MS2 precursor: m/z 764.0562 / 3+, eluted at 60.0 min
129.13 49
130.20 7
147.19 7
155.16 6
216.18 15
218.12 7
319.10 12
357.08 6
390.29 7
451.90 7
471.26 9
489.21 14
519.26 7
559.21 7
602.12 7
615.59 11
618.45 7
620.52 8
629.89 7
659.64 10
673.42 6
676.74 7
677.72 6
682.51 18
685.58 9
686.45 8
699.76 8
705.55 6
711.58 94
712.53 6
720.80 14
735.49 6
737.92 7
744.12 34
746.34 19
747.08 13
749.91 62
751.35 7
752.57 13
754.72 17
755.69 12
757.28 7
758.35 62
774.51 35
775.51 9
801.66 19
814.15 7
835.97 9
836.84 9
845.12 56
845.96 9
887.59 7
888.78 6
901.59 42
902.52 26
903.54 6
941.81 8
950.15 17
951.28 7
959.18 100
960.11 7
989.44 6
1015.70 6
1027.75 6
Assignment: (carb)-DSKDLSDANANTLKGVVEATAK
Estimated confidence: 0.50
Alternatives: DSK(carb)DLSDANANTLKGVVEATAK [0.30]
Observed mass: 2289.147 Da
Fragment ions for the leading candidate:
- y1-18, 129.13
- y1, 147.19
- y3, 319.10
- b3-17, 357.08
- y4, 390.29
- y9^2+, 451.90
- b4-18, 471.26
- b4, 489.21
- y5, 519.26
- y6, 618.45
- y20^3+, 682.51
- y21^3+, 711.58
- y15^2+, 744.12
- b14-18^2+, 749.91
- precursor-18^3+, 758.35
- y8, 774.51
- y8 iso1, 775.51
- y16^2+, 801.66
- y17-18^2+, 835.97
- y17^2+, 845.12
- y18^2+, 901.59
- y19-18^2+, 950.15
- y19^2+, 959.18
- b9, 989.44
- y10, 1015.70

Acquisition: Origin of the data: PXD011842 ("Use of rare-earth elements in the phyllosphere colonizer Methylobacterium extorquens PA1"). The sample was sourced from Methylorubrum extorquens PA1. Enzymatic digestion was performed using trypsin. The instrument was Orbitrap Fusion, and the fragmentation method was HCD. Fragment tolerance: 0.5 m/z.